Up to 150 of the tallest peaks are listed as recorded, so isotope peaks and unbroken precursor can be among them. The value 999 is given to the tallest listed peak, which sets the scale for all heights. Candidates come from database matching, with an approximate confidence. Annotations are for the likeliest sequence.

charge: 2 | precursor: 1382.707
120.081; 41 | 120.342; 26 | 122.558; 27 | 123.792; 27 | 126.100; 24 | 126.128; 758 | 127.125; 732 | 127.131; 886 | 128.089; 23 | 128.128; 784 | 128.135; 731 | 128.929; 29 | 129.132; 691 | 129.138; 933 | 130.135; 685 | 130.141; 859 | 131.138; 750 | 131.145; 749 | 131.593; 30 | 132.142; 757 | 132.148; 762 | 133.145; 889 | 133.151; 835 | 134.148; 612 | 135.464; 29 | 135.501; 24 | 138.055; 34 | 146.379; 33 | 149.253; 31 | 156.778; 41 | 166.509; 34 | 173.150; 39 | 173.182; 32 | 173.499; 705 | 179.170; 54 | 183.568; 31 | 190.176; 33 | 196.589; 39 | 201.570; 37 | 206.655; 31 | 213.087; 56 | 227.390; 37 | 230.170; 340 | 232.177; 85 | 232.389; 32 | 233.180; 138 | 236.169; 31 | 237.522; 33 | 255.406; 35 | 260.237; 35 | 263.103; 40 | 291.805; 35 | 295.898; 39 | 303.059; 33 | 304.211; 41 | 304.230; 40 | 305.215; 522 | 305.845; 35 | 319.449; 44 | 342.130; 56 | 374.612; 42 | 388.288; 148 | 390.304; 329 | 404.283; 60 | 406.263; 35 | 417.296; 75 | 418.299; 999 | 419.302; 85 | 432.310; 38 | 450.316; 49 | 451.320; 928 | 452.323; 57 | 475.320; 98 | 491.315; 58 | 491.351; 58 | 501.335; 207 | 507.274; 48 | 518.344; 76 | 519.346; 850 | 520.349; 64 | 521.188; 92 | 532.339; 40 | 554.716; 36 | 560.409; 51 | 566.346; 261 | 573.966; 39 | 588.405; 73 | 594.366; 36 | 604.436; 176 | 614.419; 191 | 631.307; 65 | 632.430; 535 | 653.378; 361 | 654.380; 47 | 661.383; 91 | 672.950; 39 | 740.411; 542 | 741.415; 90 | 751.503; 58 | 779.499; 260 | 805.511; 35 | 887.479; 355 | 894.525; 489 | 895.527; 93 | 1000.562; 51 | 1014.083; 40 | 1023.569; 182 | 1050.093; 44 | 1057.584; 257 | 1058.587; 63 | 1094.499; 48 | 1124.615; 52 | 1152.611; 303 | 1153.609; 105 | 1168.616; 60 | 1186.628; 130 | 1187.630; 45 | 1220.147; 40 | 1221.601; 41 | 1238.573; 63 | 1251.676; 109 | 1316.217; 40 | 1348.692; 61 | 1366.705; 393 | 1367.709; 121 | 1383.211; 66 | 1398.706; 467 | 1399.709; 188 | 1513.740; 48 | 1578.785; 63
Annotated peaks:
* 120.081 = immonium F
* 126.128 = tag reporter
* 127.125 = tag reporter
* 127.131 = tag reporter
* 128.128 = tag reporter
* 128.135 = tag reporter
* 129.132 = tag reporter
* 129.138 = tag reporter
* 130.135 = tag reporter
* 130.141 = tag reporter
* 131.138 = tag reporter
* 131.145 = tag reporter
* 132.142 = tag reporter
* 132.148 = tag reporter
* 133.145 = tag reporter
* 133.151 = tag reporter
* 134.148 = tag reporter
* 213.087 = int(DP)
* 263.103 = int(FD)
* 305.215 = whole tag
* 342.130 = int(PDE)
* 390.304 = a(1)+
* 418.299 = b(1)+
* 419.302 = b(1)+ isotope
* 451.320 = y(1)+
* 452.323 = y(1)+ isotope
* 491.351 = a(2)+
* 501.335 = b(2)-H2O+
* 519.346 = b(2)+
* 520.349 = b(2)+ isotope
* 521.188 = int(FDEE)
* 566.346 = y(2)+
* 604.436 = a(3)+
* 614.419 = b(3)-H2O+
* 632.430 = b(3)+
* 653.378 = y(3)+
* 654.380 = y(3)+ isotope
* 740.411 = y(4)+
* 741.415 = y(4)+ isotope
* 751.503 = a(4)+
* 779.499 = b(4)+
* 887.479 = y(5)+
* 894.525 = b(5)+
* 895.527 = b(5)+ isotope
* 1000.562 = y(6)+
* 1023.569 = b(6)+
* 1057.584 = y(7)+
* 1058.587 = y(7)+ isotope
* 1124.615 = a(7)+
* 1152.611 = b(7)+
* 1153.609 = b(7)+ isotope
* 1168.616 = y(8)-H2O+
* 1186.628 = y(8)+
* 1187.630 = y(8)+ isotope
* 1251.676 = b(8)+
* 1348.692 = b(9)-H2O+
* 1366.705 = b(9)+
* 1367.709 = b(9)+ isotope
* 1398.706 = y(10)+
* 1399.709 = y(10)+ isotope
* 1513.740 = y(11)+
* 1578.785 = b(11)+
What it could be:
1. [TMTpro]-LTIFDEEVDPDEGLFSSDK[TMTpro]	0.99
Explained intensity: 85%
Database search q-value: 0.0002
Order not fixed by the main ion series: P10-D11

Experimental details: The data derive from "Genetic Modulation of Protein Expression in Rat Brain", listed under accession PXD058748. The sample was obtained from Rattus norvegicus. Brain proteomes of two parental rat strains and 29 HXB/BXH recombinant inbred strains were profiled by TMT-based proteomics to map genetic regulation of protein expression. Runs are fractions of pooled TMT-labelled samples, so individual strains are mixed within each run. Recorded for this sample: material: whole brain. The sample was digested using trypsin. MS2 spectra: HCD, acquired on Orbitrap Fusion.